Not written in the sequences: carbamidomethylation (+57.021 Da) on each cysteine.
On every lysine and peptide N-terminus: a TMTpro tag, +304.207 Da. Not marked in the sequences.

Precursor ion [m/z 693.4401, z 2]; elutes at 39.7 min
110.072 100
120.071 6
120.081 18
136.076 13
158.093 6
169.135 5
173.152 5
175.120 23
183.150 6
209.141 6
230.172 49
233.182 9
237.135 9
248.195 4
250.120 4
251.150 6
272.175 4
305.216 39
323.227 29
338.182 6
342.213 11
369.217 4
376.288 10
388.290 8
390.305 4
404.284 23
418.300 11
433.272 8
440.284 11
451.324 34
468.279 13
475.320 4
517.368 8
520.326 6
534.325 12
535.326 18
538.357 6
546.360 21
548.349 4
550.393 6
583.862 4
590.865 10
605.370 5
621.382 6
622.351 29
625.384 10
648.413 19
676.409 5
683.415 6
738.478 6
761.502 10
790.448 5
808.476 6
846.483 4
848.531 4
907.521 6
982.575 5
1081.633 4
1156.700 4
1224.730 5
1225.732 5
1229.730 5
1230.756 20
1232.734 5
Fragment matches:
- y1, 451.32
- y2, 538.36
- y3, 625.38
- y4, 738.48
- b1, 404.28
- b2, 535.33
- b3, 648.41
- b4, 761.50
- b5, 848.53
- a1, 376.29
- cleaved tag, 305.22
Candidates: {"VMLISSK": "99%"}
Modifications: only the fixed ones; Elemental formula: C50[13C]14H114N10[15N]4O16S; Share of listed intensity explained: 24%; Bond coverage: 6 of 6; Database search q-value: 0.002; Taxon: Mus musculus; Neutral mass: 1384.866 Da; Order not fixed by the main ion series: none

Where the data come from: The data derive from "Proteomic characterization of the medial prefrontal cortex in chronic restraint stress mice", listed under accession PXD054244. The sample derives from Mus musculus. The enzyme used for digestion was trypsin. Acquisition was done on Orbitrap Fusion Lumos.